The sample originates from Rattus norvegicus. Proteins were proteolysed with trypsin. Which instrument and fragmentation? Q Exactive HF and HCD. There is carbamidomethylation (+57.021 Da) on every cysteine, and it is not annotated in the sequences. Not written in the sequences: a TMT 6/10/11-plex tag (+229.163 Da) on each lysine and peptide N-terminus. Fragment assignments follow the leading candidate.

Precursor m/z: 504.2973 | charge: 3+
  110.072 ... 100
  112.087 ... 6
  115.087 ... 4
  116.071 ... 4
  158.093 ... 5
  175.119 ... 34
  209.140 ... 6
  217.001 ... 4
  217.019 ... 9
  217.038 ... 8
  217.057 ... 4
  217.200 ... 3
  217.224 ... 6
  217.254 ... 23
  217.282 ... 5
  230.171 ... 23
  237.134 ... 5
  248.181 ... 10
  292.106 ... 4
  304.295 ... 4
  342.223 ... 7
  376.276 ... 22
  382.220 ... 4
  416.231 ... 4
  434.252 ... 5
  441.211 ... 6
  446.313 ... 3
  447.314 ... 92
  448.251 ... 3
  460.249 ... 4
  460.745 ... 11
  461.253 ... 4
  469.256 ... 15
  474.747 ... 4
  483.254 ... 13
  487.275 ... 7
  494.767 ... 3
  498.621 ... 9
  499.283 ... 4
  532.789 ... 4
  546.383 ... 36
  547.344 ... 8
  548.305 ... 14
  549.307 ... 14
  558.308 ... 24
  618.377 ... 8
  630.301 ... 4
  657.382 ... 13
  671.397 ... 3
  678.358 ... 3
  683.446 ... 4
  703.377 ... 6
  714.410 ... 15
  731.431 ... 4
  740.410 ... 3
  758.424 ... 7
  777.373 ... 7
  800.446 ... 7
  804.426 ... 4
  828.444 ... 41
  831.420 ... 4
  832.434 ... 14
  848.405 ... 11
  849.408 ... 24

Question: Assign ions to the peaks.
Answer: 376.276 (y1); 447.314 (y2); 546.383 (y3); 683.446 (y4); 342.223 (y4++); 416.231 (b2); 487.275 (b3); 558.308 (b4); 657.382 (b5); 714.410 (b6); 828.444 (b7); 483.254 (b8++); 532.789 (b9++); 469.256 (b3-H2O); 474.747 (b8-NH3++); 800.446 (a7); 498.621 (precursor-NH3+++); 209.140 (internal HV-CO); 237.134 (internal HV); 110.072 (H immonium); 230.171 (whole tag)

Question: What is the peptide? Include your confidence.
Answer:
* DAAAVGNHVAK, firm

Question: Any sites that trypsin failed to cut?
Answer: Missed cleavages: none.

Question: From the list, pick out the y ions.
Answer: y1, y2, y3 and y4.

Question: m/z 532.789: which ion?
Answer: At m/z 532.789: b9++, corresponding to the first 9 residues (DAAAVGNHV), charge 2+.